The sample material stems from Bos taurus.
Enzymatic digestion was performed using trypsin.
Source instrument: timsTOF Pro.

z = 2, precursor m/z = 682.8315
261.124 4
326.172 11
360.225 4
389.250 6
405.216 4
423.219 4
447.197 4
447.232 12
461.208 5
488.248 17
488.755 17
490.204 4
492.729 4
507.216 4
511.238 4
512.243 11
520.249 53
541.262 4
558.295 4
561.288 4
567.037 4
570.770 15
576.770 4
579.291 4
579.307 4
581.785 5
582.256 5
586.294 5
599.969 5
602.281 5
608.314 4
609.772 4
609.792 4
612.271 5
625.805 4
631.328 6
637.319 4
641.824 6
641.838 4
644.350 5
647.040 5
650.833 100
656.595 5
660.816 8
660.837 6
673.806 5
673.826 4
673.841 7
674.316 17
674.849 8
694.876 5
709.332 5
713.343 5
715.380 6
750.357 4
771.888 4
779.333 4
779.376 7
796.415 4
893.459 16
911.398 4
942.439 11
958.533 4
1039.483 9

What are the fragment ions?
{"y(4)": 579.291, "y(6) +AE": 779.376, "y(7) +Y": 942.439, "y(8) +P": 1039.483, "y(8)^2": 520.249, "y(9)^2 +T": 570.770, "b(3) +(-17.03)-QLT": 326.172, "b(4) +P": 423.219, "b(5) +Y": 586.294, "b(10)^2": 609.772, "y(4)-H2O": 561.288, "y(8)-CH4SO^2": 488.248, "y(8)-H2O^2": 511.238, "b(4)-H2O": 405.216, "a(5)": 558.295, "precursor-CH4SO^2": 650.833, "precursor-H2O^2": 673.826, "precursor-NH3^2": 674.316}

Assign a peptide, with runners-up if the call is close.
(-17.03)-QLTPYAERM(+15.99)EK (confident, 99%)

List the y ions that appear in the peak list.
y4, y6, y7, y8 and y9.

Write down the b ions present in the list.
b3, b4, b5 and b10.

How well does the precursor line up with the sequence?
m/z calculated: 682.8294. Resulting error: +3.1 ppm.